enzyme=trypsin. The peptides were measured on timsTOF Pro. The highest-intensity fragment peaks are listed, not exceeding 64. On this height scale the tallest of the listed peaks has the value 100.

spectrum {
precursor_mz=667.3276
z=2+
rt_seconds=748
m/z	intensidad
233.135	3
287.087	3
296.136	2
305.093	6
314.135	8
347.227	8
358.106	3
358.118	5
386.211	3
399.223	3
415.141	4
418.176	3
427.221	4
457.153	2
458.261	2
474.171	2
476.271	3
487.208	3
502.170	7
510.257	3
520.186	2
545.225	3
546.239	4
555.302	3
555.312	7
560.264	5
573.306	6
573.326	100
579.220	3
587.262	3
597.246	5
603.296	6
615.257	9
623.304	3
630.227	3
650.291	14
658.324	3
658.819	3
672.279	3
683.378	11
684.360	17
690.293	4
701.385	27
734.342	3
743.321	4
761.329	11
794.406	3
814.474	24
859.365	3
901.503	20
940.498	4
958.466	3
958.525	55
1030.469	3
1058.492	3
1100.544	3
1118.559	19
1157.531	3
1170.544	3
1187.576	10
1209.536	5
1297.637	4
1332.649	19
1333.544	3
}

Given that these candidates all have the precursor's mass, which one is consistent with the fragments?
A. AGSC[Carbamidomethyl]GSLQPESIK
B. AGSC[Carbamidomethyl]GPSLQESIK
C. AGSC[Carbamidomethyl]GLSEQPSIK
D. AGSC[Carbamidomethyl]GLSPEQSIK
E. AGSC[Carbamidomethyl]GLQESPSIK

A - AGSC[Carbamidomethyl]GSLQPESIK. A count of matched b and y ions gives 11 for A, 6 for B, 7 for C, 8 for D and 6 for E.

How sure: 99%
Peaks accounted for: 305.09 internal GSC[Carbamidomethyl], 314.14 internal PES, 347.23 y3, 358.12 b4-H2O, 399.22 y7-NH3^2, 415.14 b5-H2O, 418.18 internal C[Carbamidomethyl]GSL, 427.22 internal PESI, 458.26 y4-H2O, 476.27 y4, 502.17 b6-H2O, 520.19 b6, 555.31 y5-H2O, 573.33 y5, 603.30 y11^2, 615.26 b7-H2O, 623.30 y12-NH3^2, 658.32 parent-H2O^2, 658.82 parent-NH3^2, 683.38 y6-H2O, 684.36 y6-NH3, 701.39 y6, 743.32 b8-H2O, 761.33 b8, 814.47 y7, 901.50 y8, 940.50 y9-H2O, 958.53 y9, 1100.54 y10-H2O, 1118.56 y10, 1187.58 y11-H2O